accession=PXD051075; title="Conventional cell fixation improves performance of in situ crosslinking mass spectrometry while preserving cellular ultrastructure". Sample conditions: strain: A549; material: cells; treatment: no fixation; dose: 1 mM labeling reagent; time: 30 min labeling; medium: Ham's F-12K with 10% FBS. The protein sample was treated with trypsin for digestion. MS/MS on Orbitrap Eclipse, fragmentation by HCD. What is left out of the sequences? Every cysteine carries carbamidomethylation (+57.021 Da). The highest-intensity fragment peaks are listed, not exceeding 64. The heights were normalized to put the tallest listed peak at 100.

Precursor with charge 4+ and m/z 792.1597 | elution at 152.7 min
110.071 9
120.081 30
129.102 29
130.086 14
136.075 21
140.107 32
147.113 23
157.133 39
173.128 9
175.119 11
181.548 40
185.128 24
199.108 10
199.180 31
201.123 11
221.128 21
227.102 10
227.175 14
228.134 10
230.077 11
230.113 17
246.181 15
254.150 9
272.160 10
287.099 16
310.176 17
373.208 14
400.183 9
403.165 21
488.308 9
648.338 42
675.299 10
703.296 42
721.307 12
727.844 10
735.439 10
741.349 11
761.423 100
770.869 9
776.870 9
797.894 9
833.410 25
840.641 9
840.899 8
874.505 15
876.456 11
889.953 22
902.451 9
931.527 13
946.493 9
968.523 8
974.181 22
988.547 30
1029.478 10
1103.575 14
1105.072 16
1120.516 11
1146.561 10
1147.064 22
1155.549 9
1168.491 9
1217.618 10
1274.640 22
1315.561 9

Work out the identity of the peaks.
y1 at 147.11, y2 at 246.18, y4 at 488.31, y5 at 648.34, y6 at 761.42, y7 at 874.51, y8 at 931.53, y9 at 988.55, y10 at 1103.58, y12 at 1217.62, y13 at 1274.64, b2 at 185.13, b15(2+) at 776.87, b16(2+) at 833.41, b17(2+) at 889.95, b18(2+) at 946.49, b24(2+) at 1146.56, y1-18 at 129.10, y1-17 at 130.09, a2 at 157.13, int(LI-28) at 199.18, int(LI) at 227.18, int(LGG) at 228.13, int(GGD) at 230.08, int(GGGD) at 287.10, int(LCE) at 403.17, imm Y at 136.08, b24(2+) M+1 at 1147.06

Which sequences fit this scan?
AIMGSGKEDYTGKDVLILGGGDGGILCEIVK
Conf.: 99%
Competing matches: n/a

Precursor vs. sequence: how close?
Theory gives m/z 792.1597; the error is then 0.0 ppm.

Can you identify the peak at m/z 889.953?
Ion: b17(2+). m/z: 889.953. Corresponds to the first 17 residues (AIMGSGKEDYTGKDVLI), charge 2+.